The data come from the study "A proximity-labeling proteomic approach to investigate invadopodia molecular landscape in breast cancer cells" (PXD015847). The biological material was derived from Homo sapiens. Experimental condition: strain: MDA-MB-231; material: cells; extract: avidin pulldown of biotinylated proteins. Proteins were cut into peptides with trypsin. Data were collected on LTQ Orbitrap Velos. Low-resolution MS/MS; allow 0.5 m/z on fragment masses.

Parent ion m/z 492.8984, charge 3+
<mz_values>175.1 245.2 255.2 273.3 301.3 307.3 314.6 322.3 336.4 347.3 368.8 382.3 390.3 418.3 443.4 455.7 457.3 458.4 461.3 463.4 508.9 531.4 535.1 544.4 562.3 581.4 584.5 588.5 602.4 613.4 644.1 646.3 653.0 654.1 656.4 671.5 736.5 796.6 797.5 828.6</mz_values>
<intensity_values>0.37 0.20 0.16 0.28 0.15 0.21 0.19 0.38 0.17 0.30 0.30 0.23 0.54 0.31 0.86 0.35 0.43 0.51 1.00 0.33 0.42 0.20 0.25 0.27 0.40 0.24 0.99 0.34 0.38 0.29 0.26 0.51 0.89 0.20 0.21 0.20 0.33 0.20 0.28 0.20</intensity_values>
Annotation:
  175.1 y1
  390.3 y3
  461.3 y4
  562.3 y5
  255.2 b6^2
  656.4 b7
  458.4 b10^2
  508.9 b11^2
  245.2 y2-NH3
  544.4 b12^2 or y5-H2O
Best match: GGSHGLFGN(+0.98)STAQSR
Conf.: 90%
Elemental formula: C60H93N21O23; Calculated monoisotopic mass: 1475.6753 Da; Precursor error: -1.3 ppm; Bond coverage: 6 of 14; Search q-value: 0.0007; Source protein: Trinucleotide repeat-containing gene 6B protein (TNRC6B, Q9UPQ9); Species: Homo sapiens